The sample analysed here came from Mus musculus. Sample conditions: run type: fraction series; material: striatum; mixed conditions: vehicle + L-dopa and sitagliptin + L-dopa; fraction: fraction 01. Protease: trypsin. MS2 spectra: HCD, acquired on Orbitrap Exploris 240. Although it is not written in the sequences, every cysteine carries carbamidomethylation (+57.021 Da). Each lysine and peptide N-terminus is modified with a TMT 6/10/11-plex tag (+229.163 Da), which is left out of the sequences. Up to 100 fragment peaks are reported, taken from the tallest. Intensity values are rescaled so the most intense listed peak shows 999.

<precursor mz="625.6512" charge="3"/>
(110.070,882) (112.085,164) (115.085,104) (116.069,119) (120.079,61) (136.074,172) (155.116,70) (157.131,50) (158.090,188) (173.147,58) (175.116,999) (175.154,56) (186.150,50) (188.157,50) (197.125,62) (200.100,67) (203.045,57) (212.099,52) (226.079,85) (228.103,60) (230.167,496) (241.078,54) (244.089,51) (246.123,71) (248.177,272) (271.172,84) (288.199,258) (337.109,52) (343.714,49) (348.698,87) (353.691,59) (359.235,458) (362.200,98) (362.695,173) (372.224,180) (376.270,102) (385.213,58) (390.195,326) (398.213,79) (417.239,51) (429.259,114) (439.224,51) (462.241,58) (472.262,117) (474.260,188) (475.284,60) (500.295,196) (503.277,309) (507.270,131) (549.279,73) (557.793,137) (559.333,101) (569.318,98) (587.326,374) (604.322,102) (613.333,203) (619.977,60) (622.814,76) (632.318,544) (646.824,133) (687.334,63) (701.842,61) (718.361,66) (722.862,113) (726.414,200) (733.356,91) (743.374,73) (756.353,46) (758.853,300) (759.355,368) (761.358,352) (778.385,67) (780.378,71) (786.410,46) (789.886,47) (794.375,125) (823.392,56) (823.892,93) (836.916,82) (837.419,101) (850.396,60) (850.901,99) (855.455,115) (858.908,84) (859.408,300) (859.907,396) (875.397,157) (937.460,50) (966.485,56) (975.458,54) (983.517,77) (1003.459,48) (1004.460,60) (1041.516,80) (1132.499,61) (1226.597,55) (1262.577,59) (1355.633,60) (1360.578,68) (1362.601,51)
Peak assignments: 175.116 is y1 +R | 288.199 is y2 +I | 359.235 is y3 +A | 474.260 is y4 +D | 372.224 is y6²⁺ +LR | 557.793 is y9²⁺ +NQE | 743.374 is y12²⁺ +LEE | 390.195 is b1 +C | 503.277 is b2 +L | 632.318 is b3 +E | 761.358 is b4 +E | 875.397 is b5 +N | 1003.459 is b6 +Q | 1132.499 is b7 +E | 758.853 is b10²⁺ +LRD | 794.375 is b11²⁺ +A | 158.090 is y1-NH3 | 271.172 is y2-NH3 | 613.333 is y5-NH3 | 726.414 is y6-NH3 | 855.455 is y7-NH3 | 983.517 is y8-NH3 | 549.279 is y9-NH3²⁺ | 1226.597 is y10-NH3 | 1355.633 is y11-NH3 | 362.200 is a1 | 475.284 is a2 | 604.322 is a3 | 975.458 is a6 | 619.977 is prec-NH3³⁺ | 226.079 is int. EN-H2O | 244.089 is int. EN | 385.213 is int. LRD | 112.085 is imm(R-NH3) | 230.167 is cleaved tag | 759.355 is b10²⁺ iso1 | 1004.460 is b6 iso1
Proposed sequence: CLEENQELRDAIR
Estimated confidence: 99%
Explained intensity: 52%
Bonds covered: 11 of 12
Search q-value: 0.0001
From protein: NF-kappa-B essential modulator (Ikbkg, O88522)
Organism: Mus musculus
Neutral mass: 1873.932 Da
Order not shown by the fragments: L8-R9